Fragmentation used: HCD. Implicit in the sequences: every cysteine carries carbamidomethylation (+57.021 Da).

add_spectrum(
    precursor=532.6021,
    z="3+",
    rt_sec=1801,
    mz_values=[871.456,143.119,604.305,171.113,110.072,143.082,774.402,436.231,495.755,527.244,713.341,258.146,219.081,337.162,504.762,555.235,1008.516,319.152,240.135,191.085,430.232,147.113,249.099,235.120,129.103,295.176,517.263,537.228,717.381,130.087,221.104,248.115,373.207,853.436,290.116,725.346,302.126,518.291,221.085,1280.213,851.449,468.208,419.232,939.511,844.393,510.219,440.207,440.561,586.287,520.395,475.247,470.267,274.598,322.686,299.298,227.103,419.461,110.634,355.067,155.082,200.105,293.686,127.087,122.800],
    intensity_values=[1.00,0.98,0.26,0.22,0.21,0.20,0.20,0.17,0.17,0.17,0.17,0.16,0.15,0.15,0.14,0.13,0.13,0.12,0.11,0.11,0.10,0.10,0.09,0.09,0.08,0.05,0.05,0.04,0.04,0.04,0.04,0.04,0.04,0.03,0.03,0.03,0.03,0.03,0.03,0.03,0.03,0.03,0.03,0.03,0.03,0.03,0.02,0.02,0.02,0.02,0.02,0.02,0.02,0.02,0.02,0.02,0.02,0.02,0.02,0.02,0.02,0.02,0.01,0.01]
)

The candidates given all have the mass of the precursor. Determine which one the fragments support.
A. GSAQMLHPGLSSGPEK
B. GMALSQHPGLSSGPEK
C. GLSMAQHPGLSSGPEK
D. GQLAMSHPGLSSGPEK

Choice C, GLSMAQHPGLSSGPEK. b and y ions matched to peaks: 13 for A, 13 for B, 15 for C and 13 for D.

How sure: 99%
Interpreted peaks: 110.07 -> immonium H, 127.09 -> int(PG-CO), 129.10 -> y1-H2O, 130.09 -> y1-NH3, 143.12 -> a2, 147.11 -> y1, 155.08 -> int(PG), 171.11 -> b2, 191.09 -> int(SM-CO), 200.11 -> int(AQ), 219.08 -> int(SM), 227.10 -> int(PE), 235.12 -> int(HP), 240.14 -> b3-H2O, 258.15 -> b3, 290.12 -> int(SMA), 337.16 -> int(AQH), 373.21 -> y3, 430.23 -> y4, 436.23 -> y9^2+, 440.21 -> b9^2+, 495.76 -> y10-H2O^2+, 504.76 -> y10^2+, 517.26 -> y5, 586.29 -> y6-H2O, 713.34 -> y14^2+, 717.38 -> y7, 725.35 -> b7, 774.40 -> y8, 853.44 -> y9-H2O, 871.46 -> y9, 1008.52 -> y10